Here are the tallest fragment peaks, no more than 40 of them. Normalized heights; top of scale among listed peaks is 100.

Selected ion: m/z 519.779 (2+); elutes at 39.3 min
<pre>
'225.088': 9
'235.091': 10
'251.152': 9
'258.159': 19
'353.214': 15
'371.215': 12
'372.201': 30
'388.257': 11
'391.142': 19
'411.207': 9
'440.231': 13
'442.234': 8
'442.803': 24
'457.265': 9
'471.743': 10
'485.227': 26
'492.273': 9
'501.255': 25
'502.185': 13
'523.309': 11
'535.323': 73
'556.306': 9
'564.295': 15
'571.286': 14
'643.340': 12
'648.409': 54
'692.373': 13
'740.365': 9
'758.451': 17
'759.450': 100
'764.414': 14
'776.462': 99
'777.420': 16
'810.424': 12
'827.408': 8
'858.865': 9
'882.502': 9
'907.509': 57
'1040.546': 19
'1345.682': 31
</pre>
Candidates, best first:
  MMQLFLQK - secure, 99%
Chemical formula: C47H79N11O11S2
Calculated mass: 1037.5402 Da
Bond coverage: 5 of 7
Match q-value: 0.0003
Fragment annotation: 388.257 = y3+, 535.323 = y4+, 648.409 = y5+, 776.462 = y6+, 907.509 = y7+, 391.142 = b3+, 759.450 = y6-NH3+, 235.091 = a2+

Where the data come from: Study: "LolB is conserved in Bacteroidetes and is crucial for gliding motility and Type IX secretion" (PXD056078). The sample was prepared from Flavobacterium johnsoniae. The proteins underwent trypsin digestion. Spectrometer: timsTOF Pro.